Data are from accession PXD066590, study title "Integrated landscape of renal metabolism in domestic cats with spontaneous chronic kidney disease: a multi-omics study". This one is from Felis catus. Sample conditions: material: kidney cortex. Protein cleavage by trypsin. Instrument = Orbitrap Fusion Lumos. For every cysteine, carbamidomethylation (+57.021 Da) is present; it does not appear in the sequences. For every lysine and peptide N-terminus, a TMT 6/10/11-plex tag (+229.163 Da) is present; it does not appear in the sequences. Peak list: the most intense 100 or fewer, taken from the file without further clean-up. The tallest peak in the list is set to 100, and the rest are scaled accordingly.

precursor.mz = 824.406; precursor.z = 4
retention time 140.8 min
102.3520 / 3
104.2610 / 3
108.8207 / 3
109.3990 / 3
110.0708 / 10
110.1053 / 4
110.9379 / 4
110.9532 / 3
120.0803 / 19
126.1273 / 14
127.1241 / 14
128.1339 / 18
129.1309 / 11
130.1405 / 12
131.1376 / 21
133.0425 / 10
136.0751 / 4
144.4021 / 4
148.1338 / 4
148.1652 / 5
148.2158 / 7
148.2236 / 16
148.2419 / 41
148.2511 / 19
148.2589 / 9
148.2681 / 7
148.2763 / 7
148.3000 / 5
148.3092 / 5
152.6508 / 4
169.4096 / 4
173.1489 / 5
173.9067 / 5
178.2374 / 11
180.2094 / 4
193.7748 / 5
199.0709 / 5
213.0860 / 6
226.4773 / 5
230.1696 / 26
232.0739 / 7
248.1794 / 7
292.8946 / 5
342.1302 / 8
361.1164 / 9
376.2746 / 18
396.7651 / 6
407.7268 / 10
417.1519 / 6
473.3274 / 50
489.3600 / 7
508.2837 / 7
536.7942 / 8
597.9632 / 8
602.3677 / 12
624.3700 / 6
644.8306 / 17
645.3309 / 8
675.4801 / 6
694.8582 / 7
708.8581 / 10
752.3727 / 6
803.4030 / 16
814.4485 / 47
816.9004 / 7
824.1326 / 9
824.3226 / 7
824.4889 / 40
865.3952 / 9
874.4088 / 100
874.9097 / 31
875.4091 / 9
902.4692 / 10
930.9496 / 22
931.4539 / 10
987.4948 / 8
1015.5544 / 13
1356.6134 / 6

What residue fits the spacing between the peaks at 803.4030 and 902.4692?
The step is 99.0662; valine (V) has residue mass 99.0684 and matches it.

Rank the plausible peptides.
LCYHVLGTDQSEDILCAEFPDEPK [99%]

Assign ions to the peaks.
imm. H 110.07; imm. F 120.08; reporter 126.13; reporter 127.12; reporter 128.13; reporter 129.13; reporter 130.14; reporter 131.14; imm. C(cam) 133.04; imm. Y 136.08; internal PD 213.09; intact tag 230.17; internal CA 232.07; internal PDE 342.13; internal CAE 361.12; y1 376.27; y5 2+ 407.73; y2 473.33; b6 2+ 508.28; b7 2+ 536.79; y3 602.37; b9 2+ 644.83; b9 2+ isotope 645.33; b10 2+ 708.86; b11 2+ 752.37; b4 803.40; y5 814.45; b12 2+ 816.90; b13-H2O 2+ 865.40; b13 2+ 874.41; b13 2+ isotope 874.91; b13 2+ 2nd isotope 875.41; b5 902.47; b14 2+ 930.95; b14 2+ isotope 931.45; b15 2+ 987.49; b6 1015.55

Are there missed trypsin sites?
There are none.

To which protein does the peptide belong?
Prolyl endopeptidase (PREP, A0ABI7VX42), residues 231 to 254.